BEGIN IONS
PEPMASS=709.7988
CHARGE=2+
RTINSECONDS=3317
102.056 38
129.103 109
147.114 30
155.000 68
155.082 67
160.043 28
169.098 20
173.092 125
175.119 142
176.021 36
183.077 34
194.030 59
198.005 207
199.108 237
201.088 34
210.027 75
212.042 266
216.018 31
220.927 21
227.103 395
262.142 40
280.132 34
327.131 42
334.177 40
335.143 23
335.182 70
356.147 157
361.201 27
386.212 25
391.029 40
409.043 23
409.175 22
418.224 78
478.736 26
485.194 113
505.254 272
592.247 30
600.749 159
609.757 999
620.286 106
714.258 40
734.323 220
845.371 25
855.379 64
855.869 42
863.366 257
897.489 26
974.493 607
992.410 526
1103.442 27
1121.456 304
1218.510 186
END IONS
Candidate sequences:
- EAPEEENDSGWR	90%
PTMs: none
Error: +5.9 ppm
Bonds covered: 10 of 11
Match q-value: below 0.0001
Order taken from the database: E1-A2
Assignments: 102.056: a1; 169.098: internal AP; 173.092: a2; 175.119: y1; 183.077: b2-H2O; 199.108: internal PE-CO; 201.088: b2; 227.103: internal PE; 280.132: b3-H2O; 356.147: internal PEE; 361.201: y2; 409.175: b4-H2O; 418.224: y3; 505.254: y4; 600.749: y10-H2O^2; 609.757: y10^2; 620.286: y5; 714.258: internal PEEEND; 734.323: y6; 863.366: y7; 992.410: y8; 1103.442: y9-H2O; 1121.456: y9; 1218.510: y10

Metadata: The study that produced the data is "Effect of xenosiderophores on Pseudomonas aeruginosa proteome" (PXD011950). Material from Pseudomonas aeruginosa PAO1 was analysed. Sample details: strain: PAO1; material: cell lysate; medium: iron-starvation medium. Peptides were produced with trypsin as the protease. The spectra were recorded on Q Exactive.